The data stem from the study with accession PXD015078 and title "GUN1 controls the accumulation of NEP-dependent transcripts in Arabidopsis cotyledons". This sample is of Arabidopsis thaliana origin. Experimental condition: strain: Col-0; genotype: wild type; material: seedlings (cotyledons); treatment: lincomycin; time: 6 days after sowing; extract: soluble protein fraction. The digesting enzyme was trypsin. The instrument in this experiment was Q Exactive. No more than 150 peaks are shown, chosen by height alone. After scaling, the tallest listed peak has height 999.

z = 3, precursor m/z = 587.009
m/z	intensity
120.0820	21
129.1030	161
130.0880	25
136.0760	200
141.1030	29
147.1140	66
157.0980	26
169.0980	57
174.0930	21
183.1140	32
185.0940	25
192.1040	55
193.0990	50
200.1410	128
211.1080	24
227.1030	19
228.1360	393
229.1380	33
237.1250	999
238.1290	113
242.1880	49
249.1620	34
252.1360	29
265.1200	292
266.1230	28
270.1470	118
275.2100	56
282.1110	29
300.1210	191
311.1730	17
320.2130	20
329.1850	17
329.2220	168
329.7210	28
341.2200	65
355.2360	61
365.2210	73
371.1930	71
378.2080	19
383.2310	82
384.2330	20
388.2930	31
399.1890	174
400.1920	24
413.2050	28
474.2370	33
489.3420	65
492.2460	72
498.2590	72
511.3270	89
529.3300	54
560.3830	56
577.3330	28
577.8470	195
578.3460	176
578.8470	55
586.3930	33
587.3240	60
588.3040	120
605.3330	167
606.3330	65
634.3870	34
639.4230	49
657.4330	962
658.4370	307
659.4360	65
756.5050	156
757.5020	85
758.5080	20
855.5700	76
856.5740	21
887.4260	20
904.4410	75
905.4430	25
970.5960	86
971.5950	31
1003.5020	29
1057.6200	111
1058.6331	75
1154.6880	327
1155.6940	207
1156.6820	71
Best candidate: TYLNLPSDVVPATLKK - high, 99%
Modifications: none | Formula: C81H135N19O24 | Monoisotopic mass: 1757.9927 Da | Precursor neutral mass: 1758.005 Da | Stretches of unproven order: T1-Y2
Matched peaks: 237.1250: a2, 657.4330: y6, 228.1360: internal-LN, 1154.6880: y11, 658.4370: y6 isotope, 265.1200: b2, 1155.6940: y11 isotope, 136.0760: immonium Y, 577.8470: y11^2+, 300.1210: internal-PSD, 578.3460: y11^2+ isotope, 399.1890: internal-PSDV, 329.2220: y6^2+, 605.3330: b5, 129.1030: y1-H2O, 756.5050: y7, 200.1410: internal-LN-CO, 270.1470: internal-PAT, 238.1290: a2 isotope, 1057.6200: y10, 511.3270: internal-PATLK, 970.5960: y9, 757.5020: y7 isotope, 383.2310: internal-PATL, 855.5700: y8, 904.4410: b8, 492.2460: b4, 498.2590: internal-PSDVV, 147.1140: y1, 659.4360: y6 2nd isotope, 606.3330: b5 isotope, 489.3420: y4, 341.2200: internal-LNL, 169.0980: internal-PA, 560.3830: y5, 275.2100: y2, 578.8470: y11^2+ 2nd isotope, 639.4230: y6-H2O, 242.1880: internal-LK, 634.3870: y12^2+, 474.2370: b4-H2O, 229.1380: internal-LN isotope, 388.2930: y3, 971.5950: y9 isotope, 141.1030: internal-PA-CO, 252.1360: internal-PAT-H2O, 282.1110: internal-PSD-H2O, 1003.5020: b9, 413.2050: internal-LPSD, 329.7210: y6^2+ isotope, 266.1230: b2 isotope, 157.0980: internal-PS-CO, 185.0940: internal-PS, 905.4430: b8 isotope, 130.0880: y1-NH3, 400.1920: internal-PSDV isotope, 856.5740: y8 isotope, 887.4260: b8-NH3, 384.2330: internal-PATL isotope, 320.2130: y6-H2O^2+, 758.5080: y7 2nd isotope, 378.2080: b3